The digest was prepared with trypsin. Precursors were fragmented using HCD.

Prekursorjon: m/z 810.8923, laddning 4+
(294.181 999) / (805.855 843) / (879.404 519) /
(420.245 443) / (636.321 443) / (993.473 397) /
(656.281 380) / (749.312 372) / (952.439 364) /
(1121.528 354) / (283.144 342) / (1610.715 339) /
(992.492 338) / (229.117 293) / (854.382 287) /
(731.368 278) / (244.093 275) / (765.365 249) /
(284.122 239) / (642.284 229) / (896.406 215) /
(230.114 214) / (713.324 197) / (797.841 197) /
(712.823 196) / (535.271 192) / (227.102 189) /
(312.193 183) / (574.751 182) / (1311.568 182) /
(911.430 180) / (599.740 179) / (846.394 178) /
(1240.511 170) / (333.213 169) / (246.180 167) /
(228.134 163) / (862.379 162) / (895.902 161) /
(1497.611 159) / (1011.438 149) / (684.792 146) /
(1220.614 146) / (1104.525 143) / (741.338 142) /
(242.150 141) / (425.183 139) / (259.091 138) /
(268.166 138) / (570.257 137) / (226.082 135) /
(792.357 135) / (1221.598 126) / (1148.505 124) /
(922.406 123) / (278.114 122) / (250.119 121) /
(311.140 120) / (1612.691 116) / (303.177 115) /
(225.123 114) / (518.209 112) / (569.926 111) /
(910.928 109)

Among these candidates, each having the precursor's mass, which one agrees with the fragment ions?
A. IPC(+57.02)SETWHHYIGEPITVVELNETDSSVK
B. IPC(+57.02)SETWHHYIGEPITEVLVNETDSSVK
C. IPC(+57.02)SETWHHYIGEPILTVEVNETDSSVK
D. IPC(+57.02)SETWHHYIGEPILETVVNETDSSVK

IPC(+57.02)SETWHHYIGEPITVVELNETDSSVK (A). How many b and y ions match? 22 for A, 19 for B, 19 for C and 19 for D.

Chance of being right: 99%
Assigned peaks: 226.082 is int NE-H2O, 227.102 is int EP, 228.134 is int LN, 229.117 is int VE, 244.093 is int NE, 246.180 is y2, 284.122 is int GEP, 294.181 is int PIT-H2O, 312.193 is int PIT, 333.213 is y3, 420.245 is y4, 535.271 is y5, 569.926 is b14^3, 570.257 is b14^3 M+1, 574.751 is b9^2, 636.321 is y6, 656.281 is b10^2, 712.823 is b11^2, 713.324 is b11^2 M+1, 741.338 is b12^2, 765.365 is y7, 805.855 is b13^2, 854.382 is b14^2, 862.379 is y8-NH3, 879.404 is y8, 910.928 is b15^2, 911.430 is b15^2 M+1, 952.439 is b16-H2O^2, 992.492 is y9, 1011.438 is b8, 1121.528 is y10, 1148.505 is b9, 1220.614 is y11, 1311.568 is b10, 1610.715 is b13